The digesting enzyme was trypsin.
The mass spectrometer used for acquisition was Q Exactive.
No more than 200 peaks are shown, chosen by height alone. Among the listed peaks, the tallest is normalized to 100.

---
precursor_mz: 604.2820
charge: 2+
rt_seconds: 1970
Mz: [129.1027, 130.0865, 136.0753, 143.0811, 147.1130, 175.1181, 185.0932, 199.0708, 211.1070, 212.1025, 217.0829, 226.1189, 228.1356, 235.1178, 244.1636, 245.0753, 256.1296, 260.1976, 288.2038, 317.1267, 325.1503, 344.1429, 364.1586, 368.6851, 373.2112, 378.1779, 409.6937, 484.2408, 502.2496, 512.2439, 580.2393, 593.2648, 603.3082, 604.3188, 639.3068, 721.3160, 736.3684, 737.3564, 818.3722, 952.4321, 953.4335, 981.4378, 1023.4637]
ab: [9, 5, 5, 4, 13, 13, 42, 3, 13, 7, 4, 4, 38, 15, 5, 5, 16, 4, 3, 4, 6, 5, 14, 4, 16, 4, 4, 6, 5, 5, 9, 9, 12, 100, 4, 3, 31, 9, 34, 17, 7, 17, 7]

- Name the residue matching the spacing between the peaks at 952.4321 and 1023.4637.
  The gap is 71.0316, which matches alanine (A), residue mass 71.0371.

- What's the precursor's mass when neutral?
  It comes to 1206.549 Da, via (m/z − 1.00728) × 2.

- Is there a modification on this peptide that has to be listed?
  Yes. Present: acetylation on the N-terminus.

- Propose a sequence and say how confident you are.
  [Acetyl]-AAASEPHEPEK (99%)

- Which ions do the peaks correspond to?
  - y1, 147.1130
- y3, 373.2112
- y4, 502.2496
- y5, 639.3068
- y6, 736.3684
- y6(2+), 368.6851
- y8, 952.4321
- y9, 1023.4637
- y9(2+), 512.2439
- b2, 185.0932
- b3, 256.1296
- y1-18, 129.1027
- y1-17, 130.0865
- y4-18, 484.2408
- b4-18, 325.1503
- a3, 228.1356
- int AA, 143.0811
- int SE-18, 199.0708
- int SE, 217.0829
- int PH, 235.1178
- y8 13C, 953.4335

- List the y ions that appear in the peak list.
  y1, y3, y4, y5, y6, y8 and y9.

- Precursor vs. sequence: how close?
  m/z calculated: 604.2831. Resulting error: -1.8 ppm.

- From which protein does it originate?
  Cytochrome c oxidase assembly protein COX20, mitochondrial (Cox20, A0ABK0KZQ7), residues 2 to 12.

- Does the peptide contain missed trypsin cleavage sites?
  Zero.